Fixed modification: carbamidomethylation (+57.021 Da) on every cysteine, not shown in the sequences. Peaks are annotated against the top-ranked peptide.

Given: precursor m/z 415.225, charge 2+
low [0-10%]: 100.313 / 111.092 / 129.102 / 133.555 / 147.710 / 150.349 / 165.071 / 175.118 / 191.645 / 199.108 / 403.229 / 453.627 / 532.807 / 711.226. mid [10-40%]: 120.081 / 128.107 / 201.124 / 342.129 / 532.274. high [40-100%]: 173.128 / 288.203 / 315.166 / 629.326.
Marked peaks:
y1	175.118
y2	288.203
y3	403.229
y4	532.274
y5	629.326
y5²⁺	315.166
b2	201.124
a2	173.128
internal-TP	199.108
internal-PED	342.129
Peptide candidates: {"VTPEDLR": "98%"}
Elemental formula: C35H60N10O13
Share of listed intensity explained: 80%
Cleavages seen: 5 of 6
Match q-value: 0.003
Protein: Interleukin-1 receptor accessory protein (Il1rap, Q61730)
Precursor neutral mass: 828.435 Da
Order taken from the database: V1-T2

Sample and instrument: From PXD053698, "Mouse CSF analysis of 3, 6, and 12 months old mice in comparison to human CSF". The study covers Homo sapiens and Mus musculus. The sample: material: cerebrospinal fluid. Protein digestion was performed with trypsin. Run on Q Exactive, fragmented with HCD.